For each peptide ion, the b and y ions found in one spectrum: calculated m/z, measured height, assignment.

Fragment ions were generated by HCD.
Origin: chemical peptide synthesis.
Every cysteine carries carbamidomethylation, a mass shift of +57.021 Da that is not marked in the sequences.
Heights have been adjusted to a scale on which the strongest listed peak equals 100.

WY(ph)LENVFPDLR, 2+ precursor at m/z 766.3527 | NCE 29
175.12|9% [y1];
288.20|77% [y2];
430.12|58% [b2];
500.28|77% [y4];
543.20|30% [b3];
647.35|100% [y5];
672.24|12% [b4];
746.42|14% [y6];
786.29|10% [b5];
860.46|57% [y7];
885.35|13% [b6];
989.51|34% [y8];
1102.59|69% [y9];
1345.62|15% [y10]

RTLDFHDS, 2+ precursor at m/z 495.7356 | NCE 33
106.05|2% [y1];
221.08|4% [y2];
358.14|11% [y3];
371.24|3% [b3];
385.70|19% [b6^2+];
443.21|38% [b7^2+];
486.27|100% [b4];
505.20|6% [y4];
633.34|89% [b5];
770.39|5% [b6]

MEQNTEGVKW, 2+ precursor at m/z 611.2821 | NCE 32
205.10|26% [y1];
261.09|58% [b2];
333.19|100% [y2];
389.15|18% [b3];
432.26|6% [y3];
481.24|3% [y8^2+];
489.28|36% [y4];
503.19|6% [b4];
545.76|2% [y9^2+];
604.24|5% [b5];
618.32|20% [y5];
719.37|27% [y6];
790.30|3% [b7];
833.42|43% [y7];
889.37|3% [b8];
961.47|53% [y8];
1090.52|32% [y9]

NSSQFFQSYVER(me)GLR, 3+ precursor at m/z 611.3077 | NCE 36
175.12|19% [y1];
202.08|29% [b2];
258.17|7% [y4^2+];
289.11|4% [b3];
345.22|8% [y3];
372.23|2% [y6^2+];
453.76|7% [y7^2+];
497.28|23% [y8^2+];
515.34|7% [y4];
561.31|36% [y9^2+];
634.84|87% [y10^2+];
708.38|100% [y11^2+];
772.40|43% [y12^2+];
815.92|59% [y13^2+];
859.44|17% [y14^2+];
993.55|3% [y8];
1121.61|1% [y9]

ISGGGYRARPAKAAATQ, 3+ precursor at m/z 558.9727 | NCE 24
147.08|64% [y1];
201.12|16% [b2];
248.12|24% [y2];
319.16|3% [y3];
459.75|17% [b9^2+];
607.84|4% [b12^2+];
643.36|5% [b13^2+];
678.88|18% [b14^2+];
680.88|5% [y13^2+];
709.39|6% [y14^2+];
714.40|65% [b15^2+];
737.90|21% [y15^2+];
757.42|6% [y8];
764.92|100% [b16^2+];
781.41|29% [y16^2+]

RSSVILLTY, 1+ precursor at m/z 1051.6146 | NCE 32
244.14|19% [b2];
283.13|15% [y2];
331.17|17% [b3];
430.24|24% [b4];
543.32|41% [b5];
656.41|61% [b6];
769.49|61% [b7];
870.54|100% [b8]

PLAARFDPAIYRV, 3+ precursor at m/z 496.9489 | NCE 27
211.14|14% [b2];
282.18|2% [b3];
359.72|5% [y6^2+];
386.21|36% [b7^2+];
434.74|1% [b8^2+];
437.25|4% [y3];
470.26|4% [b9^2+];
550.33|6% [y4];
604.33|8% [y10^2+];
621.37|3% [y5];
639.85|100% [y11^2+];
696.39|61% [y12^2+];
718.42|35% [y6];
771.41|4% [b7];
939.50|2% [b9]

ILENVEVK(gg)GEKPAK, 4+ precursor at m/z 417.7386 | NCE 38
147.11|39% [y1];
158.10|3% [y3^2+];
218.15|20% [y2];
227.18|48% [b2];
315.20|100% [y3];
356.22|17% [b3];
436.25|24% [y7^2+];
443.30|24% [y4];
470.26|16% [b4];
485.79|15% [y8^2+];
550.31|6% [y9^2+];
569.33|8% [b5];
629.36|85% [y6];
871.50|30% [y7];
970.57|11% [y8];
1099.61|9% [y9]

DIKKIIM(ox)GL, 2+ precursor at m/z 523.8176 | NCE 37
132.10|72% [y1];
189.12|100% [y2];
229.12|25% [b2];
336.16|77% [y3];
357.21|14% [b3];
409.76|20% [y7^2+];
449.24|27% [y4];
466.30|21% [y8^2+];
485.31|36% [b4];
562.33|5% [y5];
598.39|67% [b5];
690.42|49% [y6];
711.48|33% [b6];
818.52|99% [y7];
858.51|6% [b7];
915.53|4% [b8]

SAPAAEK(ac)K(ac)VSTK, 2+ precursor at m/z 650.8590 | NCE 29
147.11|4% [y1];
159.08|3% [b2];
248.16|4% [y2];
256.13|2% [b3];
327.17|2% [b4];
335.19|8% [y3];
434.26|2% [y4];
487.78|2% [y8^2+];
571.82|100% [y10^2+];
604.37|4% [y5];
607.34|2% [y11^2+];
774.47|5% [y6];
903.51|7% [y7];
966.53|1% [b9];
974.55|12% [y8];
1045.59|7% [y9];
1142.64|6% [y10]